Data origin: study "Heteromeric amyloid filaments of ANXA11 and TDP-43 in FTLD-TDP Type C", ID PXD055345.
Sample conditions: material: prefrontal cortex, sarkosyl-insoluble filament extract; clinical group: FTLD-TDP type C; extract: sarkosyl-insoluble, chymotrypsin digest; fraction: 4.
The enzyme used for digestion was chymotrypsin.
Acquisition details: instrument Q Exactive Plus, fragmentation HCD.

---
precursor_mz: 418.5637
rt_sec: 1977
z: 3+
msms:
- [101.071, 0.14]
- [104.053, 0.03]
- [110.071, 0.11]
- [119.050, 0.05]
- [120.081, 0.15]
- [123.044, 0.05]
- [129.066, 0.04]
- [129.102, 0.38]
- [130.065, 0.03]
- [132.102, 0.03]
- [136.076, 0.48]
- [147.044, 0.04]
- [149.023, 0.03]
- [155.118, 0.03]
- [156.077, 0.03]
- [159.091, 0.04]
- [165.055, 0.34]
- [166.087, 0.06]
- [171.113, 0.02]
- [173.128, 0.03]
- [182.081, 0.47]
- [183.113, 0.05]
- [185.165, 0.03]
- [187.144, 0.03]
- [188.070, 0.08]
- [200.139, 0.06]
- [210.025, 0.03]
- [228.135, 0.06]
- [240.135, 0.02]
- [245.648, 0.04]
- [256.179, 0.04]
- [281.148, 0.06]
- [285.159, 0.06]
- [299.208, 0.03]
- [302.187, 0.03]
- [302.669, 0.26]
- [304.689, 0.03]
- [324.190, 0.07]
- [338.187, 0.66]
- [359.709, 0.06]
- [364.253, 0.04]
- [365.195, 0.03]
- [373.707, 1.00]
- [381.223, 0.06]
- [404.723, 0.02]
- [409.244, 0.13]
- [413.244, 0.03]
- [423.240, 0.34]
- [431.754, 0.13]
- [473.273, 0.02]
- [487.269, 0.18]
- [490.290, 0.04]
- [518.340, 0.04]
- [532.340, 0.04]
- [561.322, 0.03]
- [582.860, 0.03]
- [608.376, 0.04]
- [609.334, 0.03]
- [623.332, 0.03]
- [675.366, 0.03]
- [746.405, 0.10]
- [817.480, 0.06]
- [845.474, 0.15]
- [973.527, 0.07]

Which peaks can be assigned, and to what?
101.071 immonium Q | 110.071 immonium H | 120.081 b2-NH3++ | 136.076 immonium Y | 171.113 int. AV | 182.081 y1 | 200.139 int. VQ-CO | 228.135 int. VQ | 245.648 b4++ | 256.179 b2 | 281.148 y2 | 302.669 b5++ | 338.187 b6++ | 365.195 b7-NH3++ | 373.707 b7++ | 423.240 b8++ | 487.269 b9++ | 490.290 b4 | 675.366 b6 | 746.405 b7 | 817.480 a8 | 845.474 b8 | 973.527 b9

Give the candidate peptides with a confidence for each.
RVPHNAAVQVY
Match confidence: 99%

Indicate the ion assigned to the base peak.
At m/z 373.707 the ion is b7++, which denotes the first 7 residues (RVPHNAA), charge 2+.

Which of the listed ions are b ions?
b2, b4, b5, b6, b7, b8 and b9.

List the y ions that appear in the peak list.
y1 and y2.

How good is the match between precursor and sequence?
Expected m/z 418.5632; deviation +1.3 ppm.